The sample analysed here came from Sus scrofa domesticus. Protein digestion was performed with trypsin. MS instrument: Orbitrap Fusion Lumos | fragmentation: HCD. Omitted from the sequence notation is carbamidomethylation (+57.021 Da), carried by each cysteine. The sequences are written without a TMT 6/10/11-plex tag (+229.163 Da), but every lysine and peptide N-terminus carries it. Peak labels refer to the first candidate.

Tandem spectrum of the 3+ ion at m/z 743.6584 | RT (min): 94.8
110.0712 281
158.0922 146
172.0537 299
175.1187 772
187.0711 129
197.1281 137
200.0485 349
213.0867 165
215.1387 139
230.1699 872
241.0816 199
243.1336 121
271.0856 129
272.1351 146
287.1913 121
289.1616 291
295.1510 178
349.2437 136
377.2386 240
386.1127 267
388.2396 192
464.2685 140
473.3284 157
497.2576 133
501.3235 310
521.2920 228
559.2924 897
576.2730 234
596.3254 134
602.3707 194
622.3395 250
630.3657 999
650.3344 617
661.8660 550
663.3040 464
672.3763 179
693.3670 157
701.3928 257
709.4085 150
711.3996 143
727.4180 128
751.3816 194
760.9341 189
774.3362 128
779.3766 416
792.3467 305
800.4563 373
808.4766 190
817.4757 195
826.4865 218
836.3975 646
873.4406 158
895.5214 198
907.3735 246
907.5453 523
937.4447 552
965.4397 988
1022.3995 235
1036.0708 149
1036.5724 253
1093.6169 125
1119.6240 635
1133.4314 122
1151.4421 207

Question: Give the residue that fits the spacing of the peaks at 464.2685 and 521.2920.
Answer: The observed gap, 57.0235, agrees with the residue mass of glycine (G), 57.0215.

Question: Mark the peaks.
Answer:
mz,ion
175.1187,y1
289.1616,y2
576.2730,y5
663.3040,y6
792.3467,y7
907.3735,y8
1022.3995,y9
1151.4421,y10
377.2386,b1
464.2685,b2
521.2920,b3
650.3344,b4
779.3766,b5
836.3975,b6
965.4397,b7
158.0922,y1-NH3
272.1351,y2-NH3
774.3362,y7-H2O
1133.4314,y10-H2O
349.2437,a1
622.3395,a4
751.3816,a5
937.4447,a7
230.1699,whole tag

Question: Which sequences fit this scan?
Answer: FSGEEGEIEDDESGTENR
Confidence in the match: 99%
Runners-up: nothing close
Probably co-isolated: GTLEPVQRPDVVLVGAGHR, 3+, precursor 743.76. Ions: b2 388.2396, y5 497.2576, b3 501.3235, y6 596.3254, b4 630.3657, y7 709.4085, b5 727.4180, y8 808.4766, b6 826.4865, y9 907.5453, y11 1119.6240